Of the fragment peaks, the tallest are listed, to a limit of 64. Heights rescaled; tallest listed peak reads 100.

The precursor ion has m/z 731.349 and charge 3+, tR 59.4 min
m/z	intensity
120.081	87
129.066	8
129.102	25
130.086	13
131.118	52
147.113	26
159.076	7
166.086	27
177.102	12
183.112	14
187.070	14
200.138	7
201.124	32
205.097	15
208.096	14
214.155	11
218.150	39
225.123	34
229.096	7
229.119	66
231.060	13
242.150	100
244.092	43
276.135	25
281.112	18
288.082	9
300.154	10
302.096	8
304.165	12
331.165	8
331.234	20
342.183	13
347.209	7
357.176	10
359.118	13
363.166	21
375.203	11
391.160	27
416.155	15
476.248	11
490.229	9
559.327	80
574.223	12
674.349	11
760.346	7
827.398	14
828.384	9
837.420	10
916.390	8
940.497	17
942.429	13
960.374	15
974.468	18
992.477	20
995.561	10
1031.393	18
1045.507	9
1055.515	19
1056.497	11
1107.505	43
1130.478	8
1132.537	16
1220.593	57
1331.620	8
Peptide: IDAGFVAGDDVSAHYDPMIAK, very strong, 99%
Mods: none
Formula: C97H146N24O32S
Monoisotopic mass: 2191.0256 Da
Matched intensity: 49%
Cleavages seen: 12 of 20
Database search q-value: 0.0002
Protein match: 3-methylcrotonyl-CoA carboxylase subunit alpha (MccA) (KXV57_004123, A0A9P8NIW8)
Taxon: Aspergillus fumigatus
Precursor neutral mass: 2191.025 Da
Residues whose order the peaks leave open: I1-D2, F5-A7, G8-V11, Y15-D16, P17-M18
Explained peaks: 120.081 is F immonium; 559.327 is y5; 229.119 is b2; 244.092 is internal-DAG; 218.150 is y2; 201.124 is a2; 391.160 is internal-DAGF; 147.113 is y1; 276.135 is internal-AGF; 129.102 is y1-H2O; 331.234 is y3; 974.468 is y8; 1132.537 is y10; 416.155 is internal-HYD; 342.183 is internal-PMI; 130.086 is y1-NH3; 359.118 is internal-AGDD; 304.165 is internal-GFV; 375.203 is internal-AGFV; 674.349 is b7; 837.420 is y7; 300.154 is b3; 357.176 is b4; 828.384 is b9-H2O; 288.082 is internal-GDD; 1045.507 is y9; 200.138 is y2-H2O

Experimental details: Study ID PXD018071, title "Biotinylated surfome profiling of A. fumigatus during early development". The sample was prepared from Aspergillus fumigatus CEA10. Conditions of this sample: strain: CEA10; extract: SDS buffer extract. The proteins underwent trypsin digestion. Tandem mass spectra were obtained on Q Exactive HF.